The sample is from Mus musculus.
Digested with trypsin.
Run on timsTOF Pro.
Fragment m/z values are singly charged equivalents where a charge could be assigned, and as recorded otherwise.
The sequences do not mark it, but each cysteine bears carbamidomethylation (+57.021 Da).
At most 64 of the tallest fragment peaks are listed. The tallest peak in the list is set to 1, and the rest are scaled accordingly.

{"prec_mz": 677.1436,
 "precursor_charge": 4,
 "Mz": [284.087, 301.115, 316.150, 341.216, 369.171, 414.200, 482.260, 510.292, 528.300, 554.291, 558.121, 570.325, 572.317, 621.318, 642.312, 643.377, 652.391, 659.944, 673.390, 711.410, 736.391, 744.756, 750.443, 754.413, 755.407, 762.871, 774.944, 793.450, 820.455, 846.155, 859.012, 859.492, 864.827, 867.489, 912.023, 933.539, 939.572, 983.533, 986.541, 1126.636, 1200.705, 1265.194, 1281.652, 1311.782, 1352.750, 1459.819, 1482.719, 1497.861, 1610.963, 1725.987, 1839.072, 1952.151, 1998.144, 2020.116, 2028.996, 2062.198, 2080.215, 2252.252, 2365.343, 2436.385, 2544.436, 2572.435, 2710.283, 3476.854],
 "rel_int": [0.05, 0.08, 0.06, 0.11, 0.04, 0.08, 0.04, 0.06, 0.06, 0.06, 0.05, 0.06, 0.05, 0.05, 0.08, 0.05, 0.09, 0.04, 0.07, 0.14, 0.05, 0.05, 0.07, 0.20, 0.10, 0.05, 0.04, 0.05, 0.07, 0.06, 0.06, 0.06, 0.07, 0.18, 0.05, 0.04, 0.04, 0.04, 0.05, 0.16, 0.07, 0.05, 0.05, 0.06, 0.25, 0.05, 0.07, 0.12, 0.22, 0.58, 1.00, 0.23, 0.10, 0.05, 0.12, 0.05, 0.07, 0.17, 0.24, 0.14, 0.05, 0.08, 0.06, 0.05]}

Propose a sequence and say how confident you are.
{"IGVAIGDQILDLSVIKHLFTGPALSK": 0.99}

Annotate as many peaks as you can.
y_7 = 673.390, y_8 = 820.455, y_9 = 933.539, y_12 = 1311.782, y_14 = 1497.861, y_15 = 1610.963, y_16 = 1725.987, y_17 = 1839.072, y_18 = 1952.151, y_19 = 2080.215, y_21 = 2252.252, y_21++ = 1126.636, y_22 = 2365.343, y_23 = 2436.385, y_25+++ = 864.827, b_4 = 341.216, b_8 = 754.413, b_9 = 867.489, y_19-H2O = 2062.198, b_8-H2O = 736.391, internal-GDQ = 301.115, internal-DLS = 316.150, internal-IGDQ = 414.200